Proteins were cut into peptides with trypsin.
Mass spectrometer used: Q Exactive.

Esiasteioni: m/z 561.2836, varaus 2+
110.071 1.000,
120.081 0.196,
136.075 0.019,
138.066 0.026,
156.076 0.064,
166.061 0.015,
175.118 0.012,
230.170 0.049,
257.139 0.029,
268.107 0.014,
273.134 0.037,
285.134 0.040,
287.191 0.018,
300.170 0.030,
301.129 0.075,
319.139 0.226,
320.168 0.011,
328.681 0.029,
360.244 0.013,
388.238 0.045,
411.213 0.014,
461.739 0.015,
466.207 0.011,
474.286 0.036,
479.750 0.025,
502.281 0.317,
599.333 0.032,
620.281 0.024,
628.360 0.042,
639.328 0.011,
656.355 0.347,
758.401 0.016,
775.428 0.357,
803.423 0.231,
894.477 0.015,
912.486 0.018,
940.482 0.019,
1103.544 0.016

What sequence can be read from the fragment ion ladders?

With a charge of 2+, the precursor at m/z 561.2836 amounts to 1120.553 Da as a neutral molecule.

Starting from water plus a proton (19.018), the y series reads from the C-terminus:
y2 319.139: +300.121 = a gap that could be H + Y, or N + W
y3 466.207: +147.068 = F
y5 620.281: +154.074 = a gap that could be G + P
How far from the last y ion to MH+? 501.28 = a gap, not read here

With a proton (1.007) as the starting point, the b ladder from the N-terminus reads:
b1 287.191: +286.184 = G with the terminal +229.16
b2 388.238: +101.047 = T
b3 502.281: +114.043 = N
b4 599.333: +97.052 = P
b5 656.355: +57.022 = G
b6 803.423: +147.068 = F
b7 940.482: +137.059 = H
From the final b ion to the whole peptide (MH+ minus water): 163.07 = Y

Calculated mass 1120.550 Da; matched peptide [+229.1629]-GTNPGFHY.

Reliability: 99%
Identified fragments: 110.071 (Imm-H), 775.428 (a6), 656.355 (b5), 502.281 (b3), 803.423 (b6), 319.139 (y2), 120.081 (Imm-F), 301.129 (y2-H2O), 230.170 (whole tag), 388.238 (b2), 628.360 (a5), 285.134 (int. FH), 474.286 (a3), 599.333 (b4), 257.139 (int. FH-CO), 620.281 (y5), 940.482 (b7), 136.075 (Imm-Y), 287.191 (b1), 912.486 (a7), 461.739 (b7-H2O 2+), 360.244 (a2), 639.328 (b5-NH3), 466.207 (y3)